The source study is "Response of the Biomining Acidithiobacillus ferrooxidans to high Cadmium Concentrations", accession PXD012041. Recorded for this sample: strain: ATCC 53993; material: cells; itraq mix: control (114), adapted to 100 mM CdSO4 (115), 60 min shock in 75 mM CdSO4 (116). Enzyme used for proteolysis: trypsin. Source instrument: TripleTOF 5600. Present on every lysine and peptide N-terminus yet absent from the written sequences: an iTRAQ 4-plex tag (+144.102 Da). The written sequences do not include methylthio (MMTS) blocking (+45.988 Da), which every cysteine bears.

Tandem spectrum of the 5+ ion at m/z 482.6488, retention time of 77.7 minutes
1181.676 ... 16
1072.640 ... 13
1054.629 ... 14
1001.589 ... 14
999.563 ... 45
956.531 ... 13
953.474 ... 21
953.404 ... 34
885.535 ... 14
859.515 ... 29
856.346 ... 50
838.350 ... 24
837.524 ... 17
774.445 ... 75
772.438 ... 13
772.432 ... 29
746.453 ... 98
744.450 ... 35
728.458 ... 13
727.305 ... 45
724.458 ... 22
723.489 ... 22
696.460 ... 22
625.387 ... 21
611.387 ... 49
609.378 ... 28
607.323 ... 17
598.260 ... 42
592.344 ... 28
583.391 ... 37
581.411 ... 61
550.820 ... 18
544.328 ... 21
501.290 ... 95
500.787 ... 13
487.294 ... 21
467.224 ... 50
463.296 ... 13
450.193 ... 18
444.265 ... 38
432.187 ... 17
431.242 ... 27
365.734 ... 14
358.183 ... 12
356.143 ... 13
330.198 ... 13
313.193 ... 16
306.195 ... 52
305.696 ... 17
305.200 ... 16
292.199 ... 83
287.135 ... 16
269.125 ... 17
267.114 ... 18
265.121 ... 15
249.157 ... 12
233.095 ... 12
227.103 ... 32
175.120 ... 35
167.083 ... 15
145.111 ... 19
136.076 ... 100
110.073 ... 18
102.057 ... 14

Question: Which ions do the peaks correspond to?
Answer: 136.076 = imm(Y), 746.453 = a_4, 501.290 = b_6²⁺, 774.445 = b_4, 306.195 = b_3²⁺, 467.224 = y_3, 856.346 = y_6, 611.387 = b_3, 727.305 = y_5, 598.260 = y_4, 444.265 = b_5²⁺, 583.391 = a_3, 175.120 = y_1, 953.404 = y_7, 227.103 = internal-PE, 592.344 = b_8-H2O²⁺, 838.350 = y_6-H2O, 110.073 = imm(H), 550.820 = b_7²⁺, 450.193 = y_3-NH3, 287.135 = y_2-NH3, 1001.589 = b_6, 356.143 = internal-PEE

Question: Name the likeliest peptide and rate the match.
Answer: KGHYLNVTAPSPEEMYER [almost certain]

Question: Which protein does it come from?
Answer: Ribulose bisphosphate carboxylase large chain 1 (cbbL1, P0C916), residues 229 to 246; number of other genes with the same peptide: 1.